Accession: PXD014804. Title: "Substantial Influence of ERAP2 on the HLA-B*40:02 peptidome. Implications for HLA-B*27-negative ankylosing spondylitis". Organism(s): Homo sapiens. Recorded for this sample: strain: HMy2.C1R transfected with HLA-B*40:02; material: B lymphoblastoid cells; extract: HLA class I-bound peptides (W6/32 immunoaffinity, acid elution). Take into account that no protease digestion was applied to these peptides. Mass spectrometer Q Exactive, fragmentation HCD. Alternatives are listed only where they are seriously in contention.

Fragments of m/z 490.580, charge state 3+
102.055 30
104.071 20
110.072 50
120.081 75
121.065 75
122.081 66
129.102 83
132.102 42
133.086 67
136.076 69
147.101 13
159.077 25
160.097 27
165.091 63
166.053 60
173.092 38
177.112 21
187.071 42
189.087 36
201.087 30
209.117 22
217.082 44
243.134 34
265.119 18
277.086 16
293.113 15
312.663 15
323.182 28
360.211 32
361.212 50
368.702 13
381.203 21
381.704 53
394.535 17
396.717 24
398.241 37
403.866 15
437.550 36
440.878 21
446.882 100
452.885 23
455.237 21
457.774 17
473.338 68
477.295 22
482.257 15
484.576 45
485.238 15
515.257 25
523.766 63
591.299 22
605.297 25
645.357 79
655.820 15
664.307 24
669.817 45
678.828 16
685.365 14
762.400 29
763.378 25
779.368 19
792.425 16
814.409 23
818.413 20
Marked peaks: 132.102 = y_1; 818.413 = y_6; 515.257 = b_4; 455.237 = b_7^2; 523.766 = b_8^2; 605.297 = b_9^2; 669.817 = b_10^2; 243.134 = y_2-H2O; 484.576 = precursor-H2O^3; 102.055 = immonium E; 110.072 = immonium H; 136.076 = immonium Y
Shortlist: {"REQTHTRHYEL": "high"}
Formula: C62H96N22O20; Explained intensity: 21%; Cleavages seen: 6 of 10; Precursor neutral mass: 1468.718 Da; Residues the ladder does not order: R1-T4, T6-R7